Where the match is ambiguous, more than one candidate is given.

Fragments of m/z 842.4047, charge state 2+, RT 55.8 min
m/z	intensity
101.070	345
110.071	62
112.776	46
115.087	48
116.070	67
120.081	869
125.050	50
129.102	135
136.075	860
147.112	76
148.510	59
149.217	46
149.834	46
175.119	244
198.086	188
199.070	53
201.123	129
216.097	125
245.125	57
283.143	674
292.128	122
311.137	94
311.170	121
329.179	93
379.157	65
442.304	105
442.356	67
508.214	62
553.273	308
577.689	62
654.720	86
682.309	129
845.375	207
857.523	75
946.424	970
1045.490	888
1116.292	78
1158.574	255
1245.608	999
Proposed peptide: FYQSLVTYEGAYSR (0.99)
Elemental formula: C78H110N18O24; Calculated mass: 1682.7940 Da; Neutral mass: 1682.795 Da
Interpreted peaks: 101.070 = Imm-Q, 120.081 = Imm-F, 136.075 = Imm-Y, 175.119 = y1, 198.086 = int. QS-H2O, 201.123 = int. SL, 216.097 = int. QS, 245.125 = y2-NH3, 283.143 = a2, 292.128 = int. YQ, 311.137 = b2, 311.170 = int. QSL-H2O, 329.179 = int. QSL, 379.157 = int. YQS, 508.214 = b4-H2O, 553.273 = y5, 682.309 = y6, 845.375 = y7, 946.424 = y8, 1045.490 = y9, 1158.574 = y10, 1245.608 = y11

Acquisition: The protein sample was treated with trypsin for digestion. Spectra were acquired on Q Exactive.